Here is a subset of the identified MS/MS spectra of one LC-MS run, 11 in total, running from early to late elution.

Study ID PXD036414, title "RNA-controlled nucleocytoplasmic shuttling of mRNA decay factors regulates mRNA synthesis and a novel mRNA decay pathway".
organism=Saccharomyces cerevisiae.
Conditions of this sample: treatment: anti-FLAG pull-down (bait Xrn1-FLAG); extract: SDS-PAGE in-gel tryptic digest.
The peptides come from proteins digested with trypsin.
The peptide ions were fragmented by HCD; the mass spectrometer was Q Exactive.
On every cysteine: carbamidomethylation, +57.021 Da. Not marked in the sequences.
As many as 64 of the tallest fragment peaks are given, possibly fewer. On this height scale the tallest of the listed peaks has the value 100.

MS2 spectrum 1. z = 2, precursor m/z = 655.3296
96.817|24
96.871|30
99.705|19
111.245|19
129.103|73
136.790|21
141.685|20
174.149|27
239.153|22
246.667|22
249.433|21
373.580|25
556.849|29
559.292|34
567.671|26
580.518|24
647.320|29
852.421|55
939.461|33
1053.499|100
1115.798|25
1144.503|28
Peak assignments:
mz,ion
852.42,y8
939.46,y9
1053.50,y10
239.15,b2-H2O
Possible peptides:
- KQNSPTTYGASR: highly likely
Backbone bonds with an ion: 3 of 11 | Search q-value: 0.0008 | Taxon: Saccharomyces cerevisiae | Order taken from the database: K1-Q2, P5-R12

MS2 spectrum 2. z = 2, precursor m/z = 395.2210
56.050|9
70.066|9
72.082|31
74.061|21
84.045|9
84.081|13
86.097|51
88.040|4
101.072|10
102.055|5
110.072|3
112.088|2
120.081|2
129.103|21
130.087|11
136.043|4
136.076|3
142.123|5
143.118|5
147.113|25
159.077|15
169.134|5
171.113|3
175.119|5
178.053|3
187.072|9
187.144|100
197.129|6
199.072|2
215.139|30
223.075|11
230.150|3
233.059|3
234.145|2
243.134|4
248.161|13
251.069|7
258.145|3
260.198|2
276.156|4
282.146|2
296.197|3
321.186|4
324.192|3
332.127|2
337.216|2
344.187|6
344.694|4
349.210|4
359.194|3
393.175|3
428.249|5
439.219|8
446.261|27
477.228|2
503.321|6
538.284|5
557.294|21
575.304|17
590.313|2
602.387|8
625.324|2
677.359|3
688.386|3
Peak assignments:
mz,ion
147.11,y1
248.16,y2
349.21,y3
446.26,y4
575.30,y5
688.39,y6
344.69,y6++
215.14,b2
129.10,y1-H2O
130.09,y1-NH3
230.15,y2-H2O
428.25,y4-H2O
557.29,y5-H2O
197.13,b2-H2O
625.32,b6-H2O
74.06,a1
187.14,a2
243.13,int LE
70.07,imm(P)
84.05,imm(E-H2O)
84.08,imm(K-NH3)
86.10,imm(L/I)
102.06,imm(E)
Possible peptides:
- TLEPTTK: almost certain
Backbone bonds with an ion: 6 of 6 | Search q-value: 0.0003 | Taxon: Saccharomyces cerevisiae | Order taken from the database: none

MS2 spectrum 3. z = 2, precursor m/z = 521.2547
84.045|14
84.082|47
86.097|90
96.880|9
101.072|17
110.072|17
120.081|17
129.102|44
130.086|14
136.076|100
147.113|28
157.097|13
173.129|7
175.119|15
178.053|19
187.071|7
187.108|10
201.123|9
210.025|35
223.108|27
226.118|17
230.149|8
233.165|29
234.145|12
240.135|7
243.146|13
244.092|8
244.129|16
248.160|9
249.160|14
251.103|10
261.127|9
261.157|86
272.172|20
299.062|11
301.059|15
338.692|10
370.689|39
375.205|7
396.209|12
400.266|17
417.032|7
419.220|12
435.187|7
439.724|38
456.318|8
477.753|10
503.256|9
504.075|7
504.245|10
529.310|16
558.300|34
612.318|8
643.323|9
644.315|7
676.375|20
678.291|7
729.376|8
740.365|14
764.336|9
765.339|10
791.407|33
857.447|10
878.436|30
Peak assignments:
mz,ion
175.12,y1
272.17,y2
400.27,y3
529.31,y4
676.38,y5
338.69,y5++
791.41,y6
396.21,y6++
878.44,y7
439.72,y7++
251.10,b2
223.11,a2
84.05,imm(E-H2O)
84.08,imm(K-NH3)
120.08,imm(F)
136.08,imm(Y)
Possible peptides:
- YSDFEKPR: almost certain
Backbone bonds with an ion: 7 of 7 | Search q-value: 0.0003 | Taxon: Saccharomyces cerevisiae | Order taken from the database: none

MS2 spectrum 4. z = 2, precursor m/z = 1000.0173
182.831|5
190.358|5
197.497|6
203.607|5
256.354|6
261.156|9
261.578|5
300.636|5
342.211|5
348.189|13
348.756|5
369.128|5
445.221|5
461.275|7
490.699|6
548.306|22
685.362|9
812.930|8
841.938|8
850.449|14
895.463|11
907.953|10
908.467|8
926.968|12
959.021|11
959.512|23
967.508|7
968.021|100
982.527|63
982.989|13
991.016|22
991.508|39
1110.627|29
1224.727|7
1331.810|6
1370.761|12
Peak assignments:
mz,ion
261.16,y2
348.19,y3
461.28,y4
548.31,y5
685.36,y6
982.53,y9
1110.63,y10
1370.76,y12
850.45,y15++
907.95,y16++
926.97,b17++
841.94,y15-NH3++
968.02,precursor-CH4SO++
991.02,precursor-H2O++
991.51,precursor-NH3++
Possible peptides:
- ALDNSQM[Oxidation]IKPSLHSLSNK: almost certain
Backbone bonds with an ion: 11 of 17 | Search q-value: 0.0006 | Taxon: Saccharomyces cerevisiae | Order taken from the database: A1-L2, N4-Q6, M7-I8, P10-L12

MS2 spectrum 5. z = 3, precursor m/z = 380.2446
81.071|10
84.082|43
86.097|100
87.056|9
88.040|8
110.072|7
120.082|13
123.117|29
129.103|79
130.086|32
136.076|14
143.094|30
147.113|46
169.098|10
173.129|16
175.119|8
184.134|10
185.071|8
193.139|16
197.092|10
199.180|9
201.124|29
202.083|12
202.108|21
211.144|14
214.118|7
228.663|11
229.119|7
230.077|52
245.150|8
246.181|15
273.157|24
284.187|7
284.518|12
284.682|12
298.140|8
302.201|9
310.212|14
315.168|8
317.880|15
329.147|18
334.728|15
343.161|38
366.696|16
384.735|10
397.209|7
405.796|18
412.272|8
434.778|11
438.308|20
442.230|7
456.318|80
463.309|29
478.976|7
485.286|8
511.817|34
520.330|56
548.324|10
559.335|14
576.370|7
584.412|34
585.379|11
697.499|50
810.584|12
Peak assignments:
mz,ion
147.11,y1
246.18,y2
456.32,y4
228.66,y4++
584.41,y5
697.50,y6
810.58,y7
405.80,y7++
463.31,y8++
520.33,y9++
214.12,b2
329.15,b3
442.23,b4
129.10,y1-H2O
130.09,y1-NH3
438.31,y4-H2O
511.82,y9-NH3++
197.09,b2-NH3
201.12,int DI-CO
202.08,int ND-CO
211.14,int PL
229.12,int DI
230.08,int ND
310.21,int PLV
343.16,int NDI
84.08,imm(K-NH3)
86.10,imm(L/I)
87.06,imm(N)
88.04,imm(D)
Possible peptides:
- VNDIIKPLVK: almost certain
Backbone bonds with an ion: 8 of 9 | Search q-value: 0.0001 | Taxon: Saccharomyces cerevisiae | Order taken from the database: P7-L8

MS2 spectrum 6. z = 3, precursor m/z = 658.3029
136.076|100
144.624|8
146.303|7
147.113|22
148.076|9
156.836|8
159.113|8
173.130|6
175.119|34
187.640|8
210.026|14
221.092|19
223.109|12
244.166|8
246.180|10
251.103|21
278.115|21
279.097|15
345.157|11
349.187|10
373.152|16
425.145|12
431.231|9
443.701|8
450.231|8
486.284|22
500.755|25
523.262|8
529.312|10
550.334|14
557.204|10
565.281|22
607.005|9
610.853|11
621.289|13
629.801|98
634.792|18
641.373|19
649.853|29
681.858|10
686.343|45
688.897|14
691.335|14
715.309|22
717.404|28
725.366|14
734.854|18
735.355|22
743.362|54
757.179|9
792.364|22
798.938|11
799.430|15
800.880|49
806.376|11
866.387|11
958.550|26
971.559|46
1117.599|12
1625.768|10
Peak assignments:
mz,ion
175.12,y1
450.23,y7++
500.76,y8++
565.28,y9++
629.80,y10++
686.34,y11++
743.36,y12++
800.88,y13++
373.15,b3
715.31,b6
621.29,y10-NH3++
734.85,y12-NH3++
792.36,y13-NH3++
345.16,a3
136.08,imm(Y)
735.36,y12-NH3++ M+1
Possible peptides:
- [Gln->pyro-Glu]-QNFDNIEETGNRYPHR: almost certain
Backbone bonds with an ion: 8 of 15 | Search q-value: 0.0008 | Taxon: Saccharomyces cerevisiae | Order taken from the database: Q1-F3, G10-H15

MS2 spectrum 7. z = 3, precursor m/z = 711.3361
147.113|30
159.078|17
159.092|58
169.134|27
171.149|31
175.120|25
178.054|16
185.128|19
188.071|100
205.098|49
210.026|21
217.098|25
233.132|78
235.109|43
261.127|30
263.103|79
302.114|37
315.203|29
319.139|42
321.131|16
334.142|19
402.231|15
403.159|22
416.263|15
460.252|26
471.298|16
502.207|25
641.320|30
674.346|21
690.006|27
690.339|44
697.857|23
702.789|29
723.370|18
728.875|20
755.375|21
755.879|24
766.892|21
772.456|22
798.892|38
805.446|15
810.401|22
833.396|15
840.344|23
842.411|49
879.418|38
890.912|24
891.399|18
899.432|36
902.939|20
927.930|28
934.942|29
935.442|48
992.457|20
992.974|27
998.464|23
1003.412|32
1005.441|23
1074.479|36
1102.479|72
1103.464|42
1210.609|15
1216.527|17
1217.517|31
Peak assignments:
mz,ion
175.12,y1
416.26,y4
674.35,y6
641.32,y11++
697.86,y12++
755.38,y13++
798.89,y14++
842.41,y15++
899.43,y16++
934.94,y17++
992.46,y18++
263.10,b2
334.14,b3
766.89,y14-CH4SO++
833.40,y15-H2O++
890.91,y16-NH3++
235.11,a2
755.88,y13++ M+1
935.44,y17++ M+1
Possible peptides:
- FDANSSDINM[Oxidation]AFKEEGALR with an M+1 precursor: highly likely
Backbone bonds with an ion: 11 of 18 | Order taken from the database: N9-K13, G16-L18

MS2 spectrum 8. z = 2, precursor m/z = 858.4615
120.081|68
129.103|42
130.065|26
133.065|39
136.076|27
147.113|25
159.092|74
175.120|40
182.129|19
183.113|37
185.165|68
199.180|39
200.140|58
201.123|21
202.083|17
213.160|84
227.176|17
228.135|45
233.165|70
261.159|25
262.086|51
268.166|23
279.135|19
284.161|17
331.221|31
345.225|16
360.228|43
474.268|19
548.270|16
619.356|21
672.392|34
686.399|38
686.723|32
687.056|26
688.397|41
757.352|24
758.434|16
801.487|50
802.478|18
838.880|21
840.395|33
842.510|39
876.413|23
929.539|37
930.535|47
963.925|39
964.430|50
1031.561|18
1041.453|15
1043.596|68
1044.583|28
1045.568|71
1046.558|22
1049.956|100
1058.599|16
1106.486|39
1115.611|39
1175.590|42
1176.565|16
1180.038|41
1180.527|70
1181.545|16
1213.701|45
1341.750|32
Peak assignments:
mz,ion
175.12,y1
842.51,y8
929.54,y9
1043.60,y10
1213.70,y12
1341.75,y13
262.09,b2
Possible peptides:
- TCIQGINSPLSSVALR: highly likely
Backbone bonds with an ion: 7 of 15 | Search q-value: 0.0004 | Taxon: Saccharomyces cerevisiae | Order taken from the database: T1-C2, G5-I6, P9-L15

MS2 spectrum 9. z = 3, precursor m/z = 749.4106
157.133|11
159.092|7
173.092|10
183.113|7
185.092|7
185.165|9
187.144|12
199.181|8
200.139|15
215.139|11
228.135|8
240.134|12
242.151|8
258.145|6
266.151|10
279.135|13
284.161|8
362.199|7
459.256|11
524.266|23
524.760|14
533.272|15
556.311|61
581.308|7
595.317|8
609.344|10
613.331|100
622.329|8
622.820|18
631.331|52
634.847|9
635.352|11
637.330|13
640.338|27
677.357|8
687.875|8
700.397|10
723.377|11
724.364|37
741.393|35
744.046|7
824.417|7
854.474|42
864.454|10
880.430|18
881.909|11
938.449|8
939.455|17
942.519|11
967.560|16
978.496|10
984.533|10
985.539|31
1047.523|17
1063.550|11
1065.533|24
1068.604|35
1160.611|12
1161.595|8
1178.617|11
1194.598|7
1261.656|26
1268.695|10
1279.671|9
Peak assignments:
mz,ion
362.20,y4
459.26,y5
556.31,y6
613.33,y7
741.39,y8
854.47,y9
967.56,y10
1068.60,y11
173.09,b2
637.33,b6
864.45,b8
978.50,b9
1065.53,b10
533.27,b10++
1178.62,b11
1279.67,b12
640.34,b12++
595.32,y7-H2O
723.38,y8-H2O
724.36,y8-NH3
1047.52,b10-H2O
524.27,b10-H2O++
524.76,b10-NH3++
1160.61,b11-H2O
1161.60,b11-NH3
1261.66,b12-H2O
631.33,b12-H2O++
687.88,b13-H2O++
187.14,int IT-CO
200.14,int LN-CO
215.14,int IT
228.14,int LN
242.15,int LQ
Possible peptides:
- TAVEHVLNNSITILQGPPGTGK: almost certain
Backbone bonds with an ion: 13 of 21 | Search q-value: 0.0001 | Taxon: Saccharomyces cerevisiae | Order taken from the database: T1-A2, V3-V6, L7-N8, G19-K22

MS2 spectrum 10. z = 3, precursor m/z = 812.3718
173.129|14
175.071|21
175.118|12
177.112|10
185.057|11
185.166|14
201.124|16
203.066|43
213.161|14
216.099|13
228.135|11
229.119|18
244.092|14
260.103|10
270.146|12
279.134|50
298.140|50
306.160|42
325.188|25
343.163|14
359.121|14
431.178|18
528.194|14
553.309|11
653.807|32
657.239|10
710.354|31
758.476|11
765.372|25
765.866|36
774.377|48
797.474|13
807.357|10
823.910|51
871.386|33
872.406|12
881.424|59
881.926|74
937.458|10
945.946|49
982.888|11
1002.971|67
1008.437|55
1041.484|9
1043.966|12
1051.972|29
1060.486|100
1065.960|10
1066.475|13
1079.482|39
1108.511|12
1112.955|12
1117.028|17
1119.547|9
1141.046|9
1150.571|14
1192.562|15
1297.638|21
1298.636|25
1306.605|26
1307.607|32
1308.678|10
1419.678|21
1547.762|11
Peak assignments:
mz,ion
175.12,y1
306.16,y2
871.39,y6
1008.44,y7
1079.48,y8
1192.56,y9
1306.61,y10
653.81,y10++
1419.68,y11
710.35,y11++
1547.76,y12
774.38,y12++
823.91,y13++
881.42,y14++
945.95,y15++
1002.97,y16++
1060.49,y17++
1117.03,y18++
203.07,b2
431.18,b4
765.37,y12-H2O++
765.87,y12-NH3++
1051.97,y17-NH3++
1108.51,y18-NH3++
185.06,b2-H2O
298.14,b3-H2O
528.19,b5-NH3
657.24,b6-NH3
175.07,a2
173.13,int SL-CO
201.12,int SL
216.10,int NE-CO
228.14,int VQ
229.12,int LD
244.09,int NE
343.16,int LDN
359.12,int DNE
881.93,y14++ M+1
1307.61,y10 M+1
Possible peptides:
- DSLDNEDVQLNLAHCYLEMR: almost certain
Backbone bonds with an ion: 15 of 19 | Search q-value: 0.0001 | Taxon: Saccharomyces cerevisiae | Order taken from the database: D1-S2, C15-E18

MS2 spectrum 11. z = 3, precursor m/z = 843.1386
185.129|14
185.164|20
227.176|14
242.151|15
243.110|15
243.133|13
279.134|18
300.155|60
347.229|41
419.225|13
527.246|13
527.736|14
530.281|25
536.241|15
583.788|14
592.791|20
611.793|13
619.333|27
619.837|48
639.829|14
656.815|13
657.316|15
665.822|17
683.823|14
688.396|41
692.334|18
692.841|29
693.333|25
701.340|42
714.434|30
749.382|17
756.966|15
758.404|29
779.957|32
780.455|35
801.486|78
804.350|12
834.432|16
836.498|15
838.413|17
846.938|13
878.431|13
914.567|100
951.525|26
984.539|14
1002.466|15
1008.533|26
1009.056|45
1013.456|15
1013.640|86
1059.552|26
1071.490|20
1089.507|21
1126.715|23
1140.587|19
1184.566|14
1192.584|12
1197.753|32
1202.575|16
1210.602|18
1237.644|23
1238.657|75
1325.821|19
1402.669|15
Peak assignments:
mz,ion
347.23,y3
688.40,y6
801.49,y7
914.57,y8
1013.64,y9
1126.72,y10
1197.75,y11
1325.82,y12
1002.47,b9
1089.51,b10
1202.58,b11
665.82,b12++
701.34,b13++
1071.49,b10-H2O
536.24,b10-H2O++
1184.57,b11-H2O
592.79,b11-H2O++
656.82,b12-H2O++
657.32,b12-NH3++
692.33,b13-H2O++
692.84,b13-NH3++
749.38,b14-NH3++
185.13,int AL
227.18,int LI
242.15,int IQ
243.11,int NQ
Possible peptides:
- ITHSSNFNTSIQALVLINQVTVK: highly likely
Backbone bonds with an ion: 10 of 22 | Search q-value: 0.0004 | Taxon: Saccharomyces cerevisiae | Order taken from the database: I1-T9, N18-V20, T21-K23